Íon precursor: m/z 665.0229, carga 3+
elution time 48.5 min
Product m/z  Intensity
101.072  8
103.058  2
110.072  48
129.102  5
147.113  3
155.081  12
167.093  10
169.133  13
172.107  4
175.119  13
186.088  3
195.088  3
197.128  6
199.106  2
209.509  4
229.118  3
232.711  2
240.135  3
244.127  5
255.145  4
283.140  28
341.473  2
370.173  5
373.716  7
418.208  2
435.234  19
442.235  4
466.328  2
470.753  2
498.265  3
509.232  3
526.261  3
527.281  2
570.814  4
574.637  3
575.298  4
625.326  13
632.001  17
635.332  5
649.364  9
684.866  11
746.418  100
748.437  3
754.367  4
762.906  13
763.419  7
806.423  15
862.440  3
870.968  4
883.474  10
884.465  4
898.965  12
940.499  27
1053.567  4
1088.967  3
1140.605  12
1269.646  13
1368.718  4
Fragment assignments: 101.072 imm. Q, 110.072 imm. H, 155.081 internal PG, 167.093 internal GH-CO, 169.133 a2, 175.119 y1, 186.088 internal GQ, 195.088 internal GH, 197.128 b2, 199.106 internal PT, 229.118 internal VE, 244.127 internal SGV, 283.140 internal PGQ, 370.173 internal PGQS, 373.716 y6²⁺, 418.208 y3-NH3, 435.234 y3, 442.235 y7²⁺, 470.753 y8²⁺, 498.265 a6, 509.232 b6-NH3, 526.261 b6, 570.814 y10²⁺, 625.326 b7, 632.001 y18³⁺, 635.332 y11²⁺, 649.364 y5, 684.866 y12²⁺, 746.418 y6, 762.906 y14²⁺, 806.423 y15²⁺, 883.474 y7, 898.965 y17²⁺, 940.499 y8, 1053.567 b11, 1140.605 y10, 1269.646 y11, 1368.718 y12
Suggested sequence: VPGQSGVVESIGHPTLPYR
Confidence: very strong
Alternative assignments: none
Mods: none
Mass error: +2.0 ppm
Matched intensity: 87%
Protein match: Cubilin (CUBN, O60494)
Residues: 2340-2358
Measured neutral mass: 1992.047 Da
Residues the ladder does not order: G3-Q4, S10-I11, T15-L16, P17-Y18

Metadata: The sample was taken from Homo sapiens. Experimental condition: run type: fraction series; material: kidney cortex biopsy, pooled; fraction: gel slice 01. Cleaved with trypsin. Instrument: Q Exactive HF.